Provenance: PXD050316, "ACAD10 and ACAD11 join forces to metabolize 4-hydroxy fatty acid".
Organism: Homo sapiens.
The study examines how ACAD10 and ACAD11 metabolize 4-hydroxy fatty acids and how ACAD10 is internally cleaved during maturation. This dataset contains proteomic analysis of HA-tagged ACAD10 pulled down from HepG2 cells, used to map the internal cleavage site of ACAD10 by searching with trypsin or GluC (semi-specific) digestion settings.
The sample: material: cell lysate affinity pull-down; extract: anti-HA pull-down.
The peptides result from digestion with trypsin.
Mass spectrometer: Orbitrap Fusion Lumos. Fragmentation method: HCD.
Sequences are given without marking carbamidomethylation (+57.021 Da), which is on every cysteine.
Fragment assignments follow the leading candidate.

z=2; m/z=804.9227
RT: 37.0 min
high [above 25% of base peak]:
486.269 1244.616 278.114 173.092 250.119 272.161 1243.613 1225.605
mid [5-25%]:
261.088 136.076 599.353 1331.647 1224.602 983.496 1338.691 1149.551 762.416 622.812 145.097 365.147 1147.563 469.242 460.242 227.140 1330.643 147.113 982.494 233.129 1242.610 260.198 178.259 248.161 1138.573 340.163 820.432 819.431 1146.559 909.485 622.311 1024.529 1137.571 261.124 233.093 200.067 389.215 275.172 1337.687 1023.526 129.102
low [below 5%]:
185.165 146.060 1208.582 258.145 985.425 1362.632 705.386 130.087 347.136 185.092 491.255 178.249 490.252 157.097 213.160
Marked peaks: 147.113 = y(1)+; 275.172 = y(2)+; 389.215 = y(3)+; 486.269 = y(4)+; 599.353 = y(5)+; 762.416 = y(6)+; 909.485 = y(7)+; 1023.526 = y(8)+; 1137.571 = y(9)+; 1224.602 = y(10)+; 1337.687 = y(11)+; 173.092 = b(2)+; 272.161 = b(3)+; 129.102 = y(1)-H2O+; 130.087 = y(1)-NH3+; 258.145 = y(2)-NH3+; 469.242 = y(4)-NH3+; 145.097 = a(2)+; 340.163 = int PNQ; 136.076 = immonium Y; 1024.529 = y(8)+ M+1; 1138.573 = y(9)+ M+1
Best hit: TAVLSNNFYLPNQK
Posterior probability: 99%
Modifications: none | Formula: C73H113N19O22 | Calculated monoisotopic mass: 1607.8308 Da | Precursor error: +0.1 ppm | Matched intensity: 42% | Cleavages seen: 12 of 13 | Taxon: Homo sapiens | Precursor neutral mass: 1607.831 Da